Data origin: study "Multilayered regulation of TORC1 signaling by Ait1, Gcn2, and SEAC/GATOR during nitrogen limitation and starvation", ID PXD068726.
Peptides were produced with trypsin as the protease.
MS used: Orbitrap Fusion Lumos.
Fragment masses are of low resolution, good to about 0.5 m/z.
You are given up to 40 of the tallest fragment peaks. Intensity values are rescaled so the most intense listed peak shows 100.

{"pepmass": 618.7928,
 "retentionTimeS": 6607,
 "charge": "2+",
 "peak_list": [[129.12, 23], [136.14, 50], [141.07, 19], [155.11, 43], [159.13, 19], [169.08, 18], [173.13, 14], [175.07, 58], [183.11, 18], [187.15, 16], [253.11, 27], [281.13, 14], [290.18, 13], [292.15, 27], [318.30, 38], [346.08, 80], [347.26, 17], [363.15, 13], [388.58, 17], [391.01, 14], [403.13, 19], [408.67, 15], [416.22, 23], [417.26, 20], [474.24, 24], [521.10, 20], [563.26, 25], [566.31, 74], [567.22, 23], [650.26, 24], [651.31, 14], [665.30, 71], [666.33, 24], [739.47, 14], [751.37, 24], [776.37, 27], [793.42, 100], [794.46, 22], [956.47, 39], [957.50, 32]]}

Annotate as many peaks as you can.
175.07 is y1 +R, 290.18 is y2 +D, 403.13 is y3 +L, 566.31 is y4 +Y, 665.30 is y5 +V, 793.42 is y6 +Q, 956.47 is y7 +Y, 281.13 is b2 +S(ph)I, 776.37 is y6-NH3, 183.11 is b2-H3PO4, 346.08 is b3-H3PO4, 474.24 is b4-H3PO4, 253.11 is a2, 416.22 is a3, 136.14 is Y immonium, 567.22 is y4 isotope, 666.33 is y5 isotope, 794.46 is y6 isotope

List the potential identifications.
S(ph)IYQVYLDR (confidence 0.99)